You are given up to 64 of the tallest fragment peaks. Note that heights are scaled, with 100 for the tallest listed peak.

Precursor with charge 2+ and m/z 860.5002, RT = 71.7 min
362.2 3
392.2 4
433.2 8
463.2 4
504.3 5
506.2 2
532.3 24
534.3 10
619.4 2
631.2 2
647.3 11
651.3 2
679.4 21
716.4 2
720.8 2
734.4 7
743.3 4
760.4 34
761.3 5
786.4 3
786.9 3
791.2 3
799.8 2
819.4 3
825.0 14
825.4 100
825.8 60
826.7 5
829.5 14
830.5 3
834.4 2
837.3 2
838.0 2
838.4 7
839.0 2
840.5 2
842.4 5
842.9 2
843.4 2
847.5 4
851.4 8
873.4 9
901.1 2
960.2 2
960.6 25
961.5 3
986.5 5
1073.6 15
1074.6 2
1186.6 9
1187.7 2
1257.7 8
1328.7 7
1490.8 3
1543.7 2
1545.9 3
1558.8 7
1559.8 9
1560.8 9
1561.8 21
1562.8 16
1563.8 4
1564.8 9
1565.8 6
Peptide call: (tmtpro)-SAALSIIPTSTGAAR [0.99]
PTMs: a TMTpro tag on the N-terminus | Formula: C68[13C]7H131N19[15N]2O24 | Calculated mass: 1718.9851 Da | Intensity explained: 34% | Observed mass: 1718.986 Da | Stretches of unproven order: P8-A14
Labelled peaks:
760.4: y8
960.6: b7
1073.6: y11
829.5: b6-H2O
647.3: b4
534.3: b3
873.4: y9
1186.6: y12
1257.7: y13
851.4: prec-H2O²⁺
734.4: b5
986.5: y10
761.3: y8 13C
847.5: b6
392.2: b1
743.3: y8-NH3
463.2: b2
830.5: b6-H2O 13C
1545.9: b14
961.5: b7 13C
819.4: a6
1187.7: y12 13C
506.2: a3
1074.6: y11 13C
716.4: b5-H2O

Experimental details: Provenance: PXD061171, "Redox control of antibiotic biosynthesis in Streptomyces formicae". The sample analysed here came from Streptomyces formicae. Biomass from SFM agar (5 days, cellophane) lysed in SDS, chloroform/methanol precipitation, trypsin digestion in SDC, TMT16plex labelling, pooled, high-pH reversed-phase fractionation, LC-MS/MS on Orbitrap Eclipse. The sample: material: whole-cell biomass; medium: SFM agar; time: 5 days growth. Enzyme used for proteolysis: trypsin. Which instrument and fragmentation? Orbitrap Eclipse and CID. Expect fragment mass errors of up to 0.5 m/z.